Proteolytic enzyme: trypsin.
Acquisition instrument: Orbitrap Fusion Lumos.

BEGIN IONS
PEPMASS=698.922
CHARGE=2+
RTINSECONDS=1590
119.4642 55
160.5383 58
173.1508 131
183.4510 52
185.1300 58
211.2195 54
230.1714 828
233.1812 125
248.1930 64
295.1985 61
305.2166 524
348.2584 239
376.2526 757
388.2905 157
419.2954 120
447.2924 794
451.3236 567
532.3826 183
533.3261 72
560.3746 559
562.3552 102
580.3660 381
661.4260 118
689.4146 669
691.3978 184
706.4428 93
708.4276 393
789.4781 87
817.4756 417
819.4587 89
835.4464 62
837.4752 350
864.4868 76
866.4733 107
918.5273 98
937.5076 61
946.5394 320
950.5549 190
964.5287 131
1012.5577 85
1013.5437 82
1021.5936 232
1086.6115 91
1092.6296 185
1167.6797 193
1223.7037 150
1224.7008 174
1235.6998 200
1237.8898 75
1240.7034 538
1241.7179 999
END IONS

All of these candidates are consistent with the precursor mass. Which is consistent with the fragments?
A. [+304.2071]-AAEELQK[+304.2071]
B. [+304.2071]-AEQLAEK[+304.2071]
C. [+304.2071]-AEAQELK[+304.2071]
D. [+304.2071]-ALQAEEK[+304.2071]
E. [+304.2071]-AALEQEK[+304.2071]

Option: E; peptide: [+304.2071]-AALEQEK[+304.2071].

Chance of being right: 0.99
Annotation: 185.1300 is int AL, 305.2166 is whole tag, 348.2584 is a1, 376.2526 is b1, 419.2954 is a2, 447.2924 is b2, 451.3236 is y1, 532.3826 is a3, 560.3746 is b3, 562.3552 is y2-18, 580.3660 is y2, 661.4260 is a4, 689.4146 is b4, 691.3978 is y3-17, 708.4276 is y3, 817.4756 is b5, 819.4587 is y4-18, 837.4752 is y4, 950.5549 is y5, 1021.5936 is y6